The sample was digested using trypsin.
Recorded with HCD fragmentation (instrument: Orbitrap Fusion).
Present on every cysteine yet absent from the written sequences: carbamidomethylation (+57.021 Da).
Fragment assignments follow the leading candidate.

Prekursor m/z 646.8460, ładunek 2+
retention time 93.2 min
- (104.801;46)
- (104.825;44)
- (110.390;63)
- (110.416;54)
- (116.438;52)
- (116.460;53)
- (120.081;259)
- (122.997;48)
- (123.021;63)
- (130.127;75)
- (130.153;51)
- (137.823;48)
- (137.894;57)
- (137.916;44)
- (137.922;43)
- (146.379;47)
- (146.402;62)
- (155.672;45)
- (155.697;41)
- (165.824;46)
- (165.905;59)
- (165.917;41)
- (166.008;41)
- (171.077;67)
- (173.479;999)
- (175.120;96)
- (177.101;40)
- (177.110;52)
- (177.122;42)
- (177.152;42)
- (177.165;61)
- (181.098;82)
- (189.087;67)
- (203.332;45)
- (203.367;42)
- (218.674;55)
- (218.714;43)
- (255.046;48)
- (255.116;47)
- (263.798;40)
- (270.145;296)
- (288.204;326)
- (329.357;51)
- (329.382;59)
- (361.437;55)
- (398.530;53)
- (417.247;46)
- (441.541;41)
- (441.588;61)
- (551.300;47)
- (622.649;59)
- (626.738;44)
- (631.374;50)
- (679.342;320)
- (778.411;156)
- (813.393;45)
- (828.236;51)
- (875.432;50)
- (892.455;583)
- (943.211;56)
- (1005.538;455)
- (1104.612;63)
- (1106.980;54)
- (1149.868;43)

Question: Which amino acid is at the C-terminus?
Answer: Arginine (R).

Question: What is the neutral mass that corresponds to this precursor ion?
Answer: Taking the proton mass 1.00728 off the m/z and then multiplying by 2 gives 1291.677 Da.

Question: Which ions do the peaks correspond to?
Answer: y1 +R at 175.120, y2 +L at 288.204, y5 +FED at 679.342, y6 +V at 778.411, y7 +N at 892.455, y8 +L at 1005.538, y9 +V at 1104.612, b2 +ST at 189.087, y7-NH3 at 875.432, b2-H2O at 171.077, b3-H2O at 270.145, imm. F at 120.081

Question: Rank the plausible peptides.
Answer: STVLNVFEDLR - very high

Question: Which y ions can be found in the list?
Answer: y1, y2, y5, y6, y7, y8 and y9.

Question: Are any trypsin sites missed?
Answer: No.

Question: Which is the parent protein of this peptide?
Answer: Nucleotide-binding protein DVU_1631 (DVU_1631, Q72BK4), residues 30 to 40.

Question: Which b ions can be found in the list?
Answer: b2.